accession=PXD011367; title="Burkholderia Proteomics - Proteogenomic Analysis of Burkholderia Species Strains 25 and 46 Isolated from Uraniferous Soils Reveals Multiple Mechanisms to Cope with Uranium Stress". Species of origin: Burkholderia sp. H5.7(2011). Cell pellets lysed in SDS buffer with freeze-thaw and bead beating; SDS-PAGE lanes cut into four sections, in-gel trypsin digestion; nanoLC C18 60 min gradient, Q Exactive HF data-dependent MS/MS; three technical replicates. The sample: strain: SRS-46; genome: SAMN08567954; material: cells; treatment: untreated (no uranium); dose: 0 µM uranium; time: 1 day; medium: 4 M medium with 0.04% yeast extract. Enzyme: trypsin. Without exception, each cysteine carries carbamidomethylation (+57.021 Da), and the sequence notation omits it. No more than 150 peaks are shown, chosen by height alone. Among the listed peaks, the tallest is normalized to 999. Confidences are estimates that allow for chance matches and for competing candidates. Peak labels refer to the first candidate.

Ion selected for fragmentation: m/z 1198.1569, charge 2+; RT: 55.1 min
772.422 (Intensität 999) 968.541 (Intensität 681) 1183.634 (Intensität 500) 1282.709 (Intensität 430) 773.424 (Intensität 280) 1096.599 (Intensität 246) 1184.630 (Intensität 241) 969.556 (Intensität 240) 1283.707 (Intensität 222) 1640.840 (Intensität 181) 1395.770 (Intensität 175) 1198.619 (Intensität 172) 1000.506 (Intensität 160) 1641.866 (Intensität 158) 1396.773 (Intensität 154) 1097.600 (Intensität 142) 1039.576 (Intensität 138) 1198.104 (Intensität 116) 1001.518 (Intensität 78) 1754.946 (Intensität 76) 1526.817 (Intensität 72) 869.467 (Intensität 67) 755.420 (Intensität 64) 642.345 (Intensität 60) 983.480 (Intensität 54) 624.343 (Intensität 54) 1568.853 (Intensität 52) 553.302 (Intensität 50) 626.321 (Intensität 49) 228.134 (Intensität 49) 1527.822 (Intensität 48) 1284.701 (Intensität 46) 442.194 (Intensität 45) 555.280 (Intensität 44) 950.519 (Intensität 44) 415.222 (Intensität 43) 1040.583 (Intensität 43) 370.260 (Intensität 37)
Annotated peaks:
y7	772.422
y9 +PV	968.541
y10 +A	1039.576
y11 +G	1096.599
y12 +S	1183.634
y13 +V	1282.709
y14 +I	1395.770
y15 +M	1526.817
y16 +N	1640.840
b3 +AVG	228.134
b7	642.345
b8 +L	755.420
b9 +N	869.467
b10 +M	1000.506
y9-H2O	950.519
b6-H2O	553.302
b7-H2O	624.343
b10-NH3	983.480
int PSEQ	442.194
y7 M+1	773.424
b10 M+1	1001.518
y10 M+1	1040.583
y11 M+1	1097.600
y12 M+1	1184.630
y13 M+1	1283.707
y13 M+2	1284.701
y14 M+1	1396.773
y15 M+1	1527.822
Putative peptide: AVGLETALNMIVSGAPVPSEQLAK (90%)
Modifications: none | Formula: C105H179N27O34S | Monoisotopic mass: 2394.2828 Da | Explained intensity: 84% | Bond coverage: 11 of 23 | Observed mass: 2394.299 Da | Stretches of unproven order: A1-G3, L4-A7, P16-V17, P18-K24